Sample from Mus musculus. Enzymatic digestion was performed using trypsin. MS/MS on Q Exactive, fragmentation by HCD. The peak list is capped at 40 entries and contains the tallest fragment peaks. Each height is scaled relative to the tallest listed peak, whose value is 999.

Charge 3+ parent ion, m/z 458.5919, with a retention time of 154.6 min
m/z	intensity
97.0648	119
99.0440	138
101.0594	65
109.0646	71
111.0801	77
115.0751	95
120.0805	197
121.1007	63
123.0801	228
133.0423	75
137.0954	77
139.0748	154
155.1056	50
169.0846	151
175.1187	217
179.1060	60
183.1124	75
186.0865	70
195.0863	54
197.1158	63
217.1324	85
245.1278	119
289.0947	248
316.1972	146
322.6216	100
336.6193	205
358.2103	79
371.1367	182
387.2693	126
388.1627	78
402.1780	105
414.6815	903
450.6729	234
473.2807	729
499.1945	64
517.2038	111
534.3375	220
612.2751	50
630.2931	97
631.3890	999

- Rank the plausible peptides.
  EVC[Carbamidomethyl]QLLPFLVR (prob. 99%)

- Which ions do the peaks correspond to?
  imm(F) = 120.08, imm(C(cam)) = 133.04, y(1) = 175.12, y(5)^2 = 316.20, internal LPF = 358.21, b(3)-H2O = 371.14, y(3) = 387.27, internal VC[Carbamidomethyl]Q = 388.16, internal C[Carbamidomethyl]QL = 402.18, b(4)-H2O = 499.19, b(4) = 517.20, y(4) = 534.34, b(5)-H2O = 612.28, b(5) = 630.29, y(5) = 631.39